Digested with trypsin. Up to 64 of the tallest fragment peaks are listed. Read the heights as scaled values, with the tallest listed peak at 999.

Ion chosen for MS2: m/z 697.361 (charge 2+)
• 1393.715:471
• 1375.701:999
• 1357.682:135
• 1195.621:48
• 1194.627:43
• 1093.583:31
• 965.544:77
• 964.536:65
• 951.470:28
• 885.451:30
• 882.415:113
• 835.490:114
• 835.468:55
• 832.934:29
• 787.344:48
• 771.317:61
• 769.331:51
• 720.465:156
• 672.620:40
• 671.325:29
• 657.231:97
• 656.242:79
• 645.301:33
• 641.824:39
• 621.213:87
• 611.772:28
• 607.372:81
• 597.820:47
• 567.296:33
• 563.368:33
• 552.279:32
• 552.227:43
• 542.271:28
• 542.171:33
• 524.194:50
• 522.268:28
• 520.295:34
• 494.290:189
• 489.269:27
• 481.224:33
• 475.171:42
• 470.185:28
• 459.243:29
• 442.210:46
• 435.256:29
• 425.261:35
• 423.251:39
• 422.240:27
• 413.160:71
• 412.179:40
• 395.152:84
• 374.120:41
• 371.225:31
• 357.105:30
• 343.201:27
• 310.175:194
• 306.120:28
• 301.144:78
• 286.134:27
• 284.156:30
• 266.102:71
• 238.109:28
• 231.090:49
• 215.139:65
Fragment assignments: y2 +YK = 310.175 | y4 +AI = 494.290 | y5 +L = 607.372 | y6 +I = 720.465 | y7 +D = 835.490 | y8 +E = 964.536 | y9 +E = 1093.583 | y10 +T = 1194.627 | y10++ = 597.820 | b7 = 787.344 | b4-H2O = 412.179 | b4-NH3 = 413.160 | b6-H2O = 656.242 | b6-NH3 = 657.231 | b7-H2O = 769.331 | b8-H2O = 882.415 | p = 1393.715 | int EED = 374.120 | y8 M+1 = 965.544 | y10 M+1 = 1195.621
Hits:
1. QATEEDILAIYK (secure)
Bond coverage: 8 of 11
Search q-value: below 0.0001
Residues the ladder does not order: Q1-A2, A9-I10, Y11-K12